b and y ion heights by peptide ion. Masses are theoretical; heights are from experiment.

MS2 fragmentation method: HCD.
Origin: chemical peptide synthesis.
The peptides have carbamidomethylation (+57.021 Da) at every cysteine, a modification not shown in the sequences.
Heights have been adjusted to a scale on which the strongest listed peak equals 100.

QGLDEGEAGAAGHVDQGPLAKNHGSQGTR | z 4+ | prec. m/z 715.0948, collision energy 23
    186.09 9 = b2
    299.17 15 = b3
    371.68 7 = y7 2+
    414.20 4 = b4
    428.70 5 = y8 2+
    492.75 2 = y9 2+
    528.27 1 = y10 2+
    543.24 3 = b5
    597.26 3 = b13 2+
    601.31 3 = y17 3+
    605.30 3 = y6
    620.31 8 = y18 3+
    633.34 3 = y12 2+
    643.99 13 = y19 3+
    646.80 3 = b14 2+
    661.85 4 = y13 2+
    667.67 8 = y20 3+
    686.68 40 = y21 3+
    725.88 7 = y14 2+
    729.30 2 = b7
    753.37 19 = y23 3+
    772.38 100 = y24 3+
    783.39 9 = y15 2+
    815.39 24 = y25 3+
    832.93 4 = y16 2+
    853.74 31 = y26 3+
    891.43 10 = y27 3+
    901.46 2 = y17 2+
    910.44 8 = y28 3+
    929.97 4 = y18 2+
    937.44 2 = b20 2+

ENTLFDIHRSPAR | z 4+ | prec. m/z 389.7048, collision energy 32
    172.11 2 = y3 2+
    175.12 22 = y1
    241.81 6 = y6 3+
    246.16 3 = y2
    279.50 12 = y7 3+
    293.67 11 = y5 2+
    317.84 5 = y8 3+
    343.21 7 = y3
    345.14 3 = b3
    362.20 62 = y6 2+
    366.86 13 = y9 3+
    418.75 77 = y7 2+
    430.24 10 = y4
    476.26 100 = y12 3+
    476.26 100 = y8 2+
    549.79 98 = y9 2+
    606.34 13 = y10 2+

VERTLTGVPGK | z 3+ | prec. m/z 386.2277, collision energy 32
    147.11 16 = y1
    151.10 8 = y3 2+
    200.63 1 = y4 2+
    204.13 30 = y2
    229.12 1 = b2
    243.64 1 = b4 2+
    279.67 1 = y6 2+
    301.19 100 = y3
    350.70 1 = b6 2+
    379.21 1 = b7 2+
    385.22 5 = b3
    386.73 9 = y8 2+
    400.26 2 = y4
    457.28 6 = y5
    464.78 1 = y9 2+
    486.27 10 = b4
    529.30 7 = y10 2+
    558.32 4 = y6
    599.35 8 = b5
    700.40 1 = b6
    757.42 34 = b7
    772.46 2 = y8
    856.49 1 = b8

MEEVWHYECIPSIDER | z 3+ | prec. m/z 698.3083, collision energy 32
    175.12 8 = y1
    261.09 21 = b2
    304.16 44 = y2
    358.68 21 = y6 2+
    390.13 9 = b3
    406.67 1 = b6 2+
    419.19 4 = y3
    488.21 1 = b7 2+
    489.20 3 = b4
    532.27 5 = y4
    552.73 2 = b8 2+
    619.30 17 = y5
    632.74 2 = b9 2+
    675.28 3 = b5
    709.82 10 = y11 2+
    716.36 100 = y6
    802.86 3 = y12 2+
    812.34 6 = b6
    829.44 4 = y7
    852.40 2 = y13 2+
    895.38 1 = b14 2+
    916.92 6 = y14 2+
    975.40 4 = b7
    981.44 5 = y15 2+
    989.47 6 = y8
    1104.45 8 = b8
    1118.51 8 = y9
    1264.48 10 = b9
    1281.58 10 = y10
    1377.56 2 = b10
    1418.64 2 = y11
    1604.72 1 = y12

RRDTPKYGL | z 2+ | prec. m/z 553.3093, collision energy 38
    132.10 16 = y1
    189.12 24 = y2
    313.21 35 = b2
    377.72 100 = b6 2+
    428.24 49 = b3
    480.28 33 = y4
    487.76 50 = b8 2+
    626.34 37 = b5
    678.38 35 = y6

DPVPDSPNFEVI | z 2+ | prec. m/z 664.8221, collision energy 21
    132.10 36 = y1
    213.09 5 = b2
    231.17 50 = y2
    312.16 13 = b3
    360.21 4 = y3
    611.27 6 = b6
    822.36 21 = b8
    969.43 18 = b9
    1017.49 5 = y9
    1098.47 100 = b10
    1197.54 19 = b11

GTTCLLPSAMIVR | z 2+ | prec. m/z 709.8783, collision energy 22
    175.12 3 = y1
    274.19 2 = y2
    387.27 1 = y3
    420.15 1 = b4
    518.31 1 = y4
    533.24 12 = b5
    580.32 4 = y10 2+
    630.84 6 = y11 2+
    646.32 27 = b6
    676.38 3 = y6
    773.43 100 = y7
    886.52 25 = y8
    999.60 8 = y9
    1145.57 1 = b11
    1159.63 3 = y10

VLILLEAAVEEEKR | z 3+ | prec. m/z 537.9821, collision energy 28
    213.16 43 = b2
    303.21 6 = y2
    326.24 10 = b3
    395.21 1 = y6 2+
    430.73 2 = y7 2+
    432.26 2 = y3
    439.33 3 = b4
    466.25 8 = y8 2+
    530.77 20 = y9 2+
    561.30 3 = y4
    587.31 51 = y10 2+
    643.85 63 = y11 2+
    690.34 13 = y5
    700.39 100 = y12 2+
    756.94 18 = y13 2+
    789.41 12 = y6
    860.45 13 = y7
    931.48 13 = y8
    1060.53 13 = y9
    1173.61 8 = y10
    1286.70 1 = y11

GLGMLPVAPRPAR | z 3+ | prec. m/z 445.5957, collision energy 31
    171.11 9 = b2
    175.12 5 = y1
    228.13 7 = b3
    298.68 1 = y5 2+
    334.20 2 = y6 2+
    343.21 2 = y3
    359.17 1 = b4
    383.74 1 = y7 2+
    432.26 49 = y8 2+
    488.81 23 = y9 2+
    554.33 9 = y10 2+
    569.31 1 = b6
    582.84 100 = y11 2+
    596.36 2 = y5
    639.38 1 = y12 2+
    667.40 1 = y6
    766.47 1 = y7
    863.52 4 = y8